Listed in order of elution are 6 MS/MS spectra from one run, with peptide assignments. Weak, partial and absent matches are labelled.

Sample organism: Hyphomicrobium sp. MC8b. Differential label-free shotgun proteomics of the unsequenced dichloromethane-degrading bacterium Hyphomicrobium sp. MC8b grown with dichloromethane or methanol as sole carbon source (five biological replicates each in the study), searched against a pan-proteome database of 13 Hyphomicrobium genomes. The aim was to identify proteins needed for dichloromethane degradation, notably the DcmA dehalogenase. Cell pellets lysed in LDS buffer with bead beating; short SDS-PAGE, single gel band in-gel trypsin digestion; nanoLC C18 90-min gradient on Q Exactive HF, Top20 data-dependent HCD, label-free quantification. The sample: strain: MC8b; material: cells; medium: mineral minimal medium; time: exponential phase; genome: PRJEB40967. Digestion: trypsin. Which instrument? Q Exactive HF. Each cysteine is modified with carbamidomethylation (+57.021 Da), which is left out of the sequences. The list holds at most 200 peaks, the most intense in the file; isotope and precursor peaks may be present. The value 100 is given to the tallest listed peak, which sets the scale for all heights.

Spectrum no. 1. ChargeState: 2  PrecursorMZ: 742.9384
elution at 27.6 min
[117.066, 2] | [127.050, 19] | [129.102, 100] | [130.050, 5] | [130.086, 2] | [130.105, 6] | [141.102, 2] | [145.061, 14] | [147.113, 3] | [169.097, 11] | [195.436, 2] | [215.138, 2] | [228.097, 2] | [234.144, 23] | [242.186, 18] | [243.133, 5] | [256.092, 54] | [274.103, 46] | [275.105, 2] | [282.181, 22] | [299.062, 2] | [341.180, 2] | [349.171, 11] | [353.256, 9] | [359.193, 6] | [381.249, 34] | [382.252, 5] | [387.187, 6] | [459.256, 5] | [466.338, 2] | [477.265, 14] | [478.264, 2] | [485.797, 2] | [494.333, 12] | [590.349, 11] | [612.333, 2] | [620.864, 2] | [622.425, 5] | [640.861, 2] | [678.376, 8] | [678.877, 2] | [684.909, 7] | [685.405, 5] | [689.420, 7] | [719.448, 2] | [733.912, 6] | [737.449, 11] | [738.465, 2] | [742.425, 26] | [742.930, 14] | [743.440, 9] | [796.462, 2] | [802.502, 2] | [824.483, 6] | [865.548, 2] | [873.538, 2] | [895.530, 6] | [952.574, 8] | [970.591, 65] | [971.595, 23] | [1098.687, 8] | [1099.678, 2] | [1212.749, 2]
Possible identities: not identified
Neutral mass: 1483.862 Da

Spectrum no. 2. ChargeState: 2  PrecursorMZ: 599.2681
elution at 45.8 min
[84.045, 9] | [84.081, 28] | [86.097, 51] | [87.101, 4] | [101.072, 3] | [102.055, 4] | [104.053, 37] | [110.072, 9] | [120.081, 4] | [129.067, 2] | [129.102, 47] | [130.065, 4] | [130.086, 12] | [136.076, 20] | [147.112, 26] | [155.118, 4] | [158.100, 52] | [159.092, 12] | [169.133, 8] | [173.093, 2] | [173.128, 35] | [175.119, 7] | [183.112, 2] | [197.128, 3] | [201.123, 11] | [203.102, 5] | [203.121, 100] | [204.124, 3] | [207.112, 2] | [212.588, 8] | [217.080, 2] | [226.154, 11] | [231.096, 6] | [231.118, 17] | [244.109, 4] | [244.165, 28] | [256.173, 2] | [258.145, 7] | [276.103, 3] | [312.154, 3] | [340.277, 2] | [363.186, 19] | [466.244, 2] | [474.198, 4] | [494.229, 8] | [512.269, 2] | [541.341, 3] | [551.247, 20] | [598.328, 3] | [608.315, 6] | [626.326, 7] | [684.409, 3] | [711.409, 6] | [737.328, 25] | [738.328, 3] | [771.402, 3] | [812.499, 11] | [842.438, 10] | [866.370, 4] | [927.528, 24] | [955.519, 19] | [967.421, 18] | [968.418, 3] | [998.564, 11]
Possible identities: unidentified
Neutral mass: 1196.522 Da

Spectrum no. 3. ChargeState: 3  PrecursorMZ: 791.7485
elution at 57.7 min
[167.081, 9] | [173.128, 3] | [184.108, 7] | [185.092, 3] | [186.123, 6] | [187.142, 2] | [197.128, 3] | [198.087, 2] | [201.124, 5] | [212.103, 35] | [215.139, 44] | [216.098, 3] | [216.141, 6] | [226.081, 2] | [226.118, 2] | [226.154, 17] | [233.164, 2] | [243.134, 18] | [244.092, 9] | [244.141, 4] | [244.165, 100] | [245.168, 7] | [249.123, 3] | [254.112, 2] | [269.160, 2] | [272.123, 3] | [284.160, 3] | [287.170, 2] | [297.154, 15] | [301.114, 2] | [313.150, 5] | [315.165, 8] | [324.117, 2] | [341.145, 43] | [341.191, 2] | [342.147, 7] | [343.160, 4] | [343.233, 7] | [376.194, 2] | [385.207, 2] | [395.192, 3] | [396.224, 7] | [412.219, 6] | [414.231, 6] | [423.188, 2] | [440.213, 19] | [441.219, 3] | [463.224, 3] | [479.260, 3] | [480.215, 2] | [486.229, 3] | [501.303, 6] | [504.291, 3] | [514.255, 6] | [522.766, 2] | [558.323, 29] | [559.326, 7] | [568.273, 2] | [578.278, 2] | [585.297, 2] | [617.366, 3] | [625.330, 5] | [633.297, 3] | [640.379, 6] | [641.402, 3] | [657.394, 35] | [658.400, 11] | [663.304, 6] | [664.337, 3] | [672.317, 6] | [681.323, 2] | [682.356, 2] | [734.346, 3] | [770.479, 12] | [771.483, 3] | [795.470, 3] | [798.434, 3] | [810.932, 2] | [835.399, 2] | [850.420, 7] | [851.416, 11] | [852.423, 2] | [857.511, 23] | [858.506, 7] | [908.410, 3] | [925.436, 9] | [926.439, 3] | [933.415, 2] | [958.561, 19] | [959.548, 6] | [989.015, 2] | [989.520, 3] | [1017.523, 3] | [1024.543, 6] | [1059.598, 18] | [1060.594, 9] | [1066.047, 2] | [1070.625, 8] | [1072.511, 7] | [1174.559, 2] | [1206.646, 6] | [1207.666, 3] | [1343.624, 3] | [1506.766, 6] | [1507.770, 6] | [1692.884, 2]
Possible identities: unknown
Neutral mass: 2372.224 Da

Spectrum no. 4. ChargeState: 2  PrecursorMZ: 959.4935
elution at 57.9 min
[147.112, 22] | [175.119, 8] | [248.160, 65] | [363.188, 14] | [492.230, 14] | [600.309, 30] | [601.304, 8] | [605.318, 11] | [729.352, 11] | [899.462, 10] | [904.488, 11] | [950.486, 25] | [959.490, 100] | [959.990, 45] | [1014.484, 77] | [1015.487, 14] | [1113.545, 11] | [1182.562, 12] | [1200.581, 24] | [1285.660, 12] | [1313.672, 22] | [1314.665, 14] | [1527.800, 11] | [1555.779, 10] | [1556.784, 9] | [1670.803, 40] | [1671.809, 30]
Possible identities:
  VQRSD[Methyl]EGIDVSLLEDTK (possible, 55%)
  VQR[Methyl]SDEGIDVSLLEDTK (unlikely, 30%)
The doubt is over which residue is modified.
Neutral mass: 1916.972 Da
Peaks accounted for (best match): 147.112 = y1 | 248.160 = y2 | 363.188 = y3 | 492.230 = y4 | 600.309 = b5 | 605.318 = y5 | 729.352 = b6 | 899.462 = b8 | 904.488 = y8 | 950.486 = precursor-H2O^2+ | 959.490 = precursor^2+ | 959.990 = precursor^2+ 13C | 1014.484 = b9 | 1015.487 = b9 13C | 1113.545 = b10 | 1182.562 = b11-H2O | 1200.581 = b11 | 1313.672 = b12 | 1314.665 = b12 13C | 1527.800 = a14 | 1555.779 = b14 | 1556.784 = b14 13C | 1670.803 = b15 | 1671.809 = b15 13C

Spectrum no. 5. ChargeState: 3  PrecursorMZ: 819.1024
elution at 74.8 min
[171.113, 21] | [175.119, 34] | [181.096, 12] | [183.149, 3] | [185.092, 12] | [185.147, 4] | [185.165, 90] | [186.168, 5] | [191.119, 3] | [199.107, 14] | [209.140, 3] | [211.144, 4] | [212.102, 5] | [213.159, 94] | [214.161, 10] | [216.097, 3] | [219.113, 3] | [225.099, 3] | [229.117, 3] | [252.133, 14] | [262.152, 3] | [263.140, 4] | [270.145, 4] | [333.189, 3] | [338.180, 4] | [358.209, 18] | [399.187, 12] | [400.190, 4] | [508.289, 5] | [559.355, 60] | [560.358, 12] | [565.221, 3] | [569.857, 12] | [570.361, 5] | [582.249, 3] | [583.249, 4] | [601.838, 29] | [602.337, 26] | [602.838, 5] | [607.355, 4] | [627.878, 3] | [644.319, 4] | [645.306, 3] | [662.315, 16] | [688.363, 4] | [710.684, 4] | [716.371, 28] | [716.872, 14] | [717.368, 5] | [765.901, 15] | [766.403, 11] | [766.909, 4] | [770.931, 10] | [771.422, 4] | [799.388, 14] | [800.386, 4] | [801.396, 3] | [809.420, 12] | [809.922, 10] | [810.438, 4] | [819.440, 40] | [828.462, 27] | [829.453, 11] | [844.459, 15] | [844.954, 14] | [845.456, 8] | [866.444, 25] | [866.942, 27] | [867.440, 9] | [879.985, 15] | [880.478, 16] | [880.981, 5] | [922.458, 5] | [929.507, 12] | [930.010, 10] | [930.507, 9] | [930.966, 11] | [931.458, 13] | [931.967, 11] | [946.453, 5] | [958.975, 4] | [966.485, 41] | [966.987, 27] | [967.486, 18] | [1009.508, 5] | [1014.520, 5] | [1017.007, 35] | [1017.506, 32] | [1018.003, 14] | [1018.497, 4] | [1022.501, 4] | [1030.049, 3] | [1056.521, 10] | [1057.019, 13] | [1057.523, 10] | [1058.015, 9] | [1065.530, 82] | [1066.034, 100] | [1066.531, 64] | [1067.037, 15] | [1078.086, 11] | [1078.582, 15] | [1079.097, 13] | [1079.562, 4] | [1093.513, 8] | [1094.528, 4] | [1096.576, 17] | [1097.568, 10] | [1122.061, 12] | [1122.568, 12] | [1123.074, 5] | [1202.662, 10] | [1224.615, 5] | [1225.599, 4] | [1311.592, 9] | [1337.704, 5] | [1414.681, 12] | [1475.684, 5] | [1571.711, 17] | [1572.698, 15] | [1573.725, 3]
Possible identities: unassigned
Neutral mass: 2454.285 Da

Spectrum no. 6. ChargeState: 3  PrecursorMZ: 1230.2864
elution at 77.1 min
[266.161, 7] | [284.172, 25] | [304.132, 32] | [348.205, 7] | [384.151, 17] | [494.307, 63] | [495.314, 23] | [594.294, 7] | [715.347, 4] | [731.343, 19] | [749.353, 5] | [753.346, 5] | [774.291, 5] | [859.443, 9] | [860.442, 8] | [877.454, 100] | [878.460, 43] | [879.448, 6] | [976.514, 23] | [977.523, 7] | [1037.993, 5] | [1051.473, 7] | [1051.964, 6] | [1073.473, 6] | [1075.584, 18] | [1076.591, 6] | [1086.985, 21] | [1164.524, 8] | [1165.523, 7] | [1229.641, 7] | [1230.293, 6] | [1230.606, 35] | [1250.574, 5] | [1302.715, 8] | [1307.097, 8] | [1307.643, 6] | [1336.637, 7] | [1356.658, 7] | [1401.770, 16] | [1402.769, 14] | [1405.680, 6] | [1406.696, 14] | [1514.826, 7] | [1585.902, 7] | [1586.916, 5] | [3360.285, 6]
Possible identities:
  TMAMTEEEKLATAYHEAGHAIVNLVVPGNDPLHK as its M+2 isotope (probable, 90%)
Theoretical neutral mass: 3685.8233 Da
Intensity explained: 75%
Neutral mass: 3687.837 Da (M+2 peak)
Peaks accounted for: 266.161 = y2-H2O | 284.172 = y2 | 304.132 = b3 | 348.205 = int PLH | 384.151 = int PGND | 494.307 = y4 | 495.314 = y4 13C | 859.443 = y8-H2O | 860.442 = y8-H2O 13C | 877.454 = y8 | 878.460 = y8 13C | 976.514 = y9 | 977.523 = y9 13C | 1051.473 = b19^2+ | 1075.584 = y10 | 1076.591 = y10 13C | 1086.985 = b20^2+ | 1164.524 = b10 | 1165.523 = b10 13C | 1302.715 = y12 | 1336.637 = b12 | 1401.770 = y13 | 1402.769 = y13 13C | 1405.680 = b26^2+ | 1585.902 = y15 | 1586.916 = y15 13C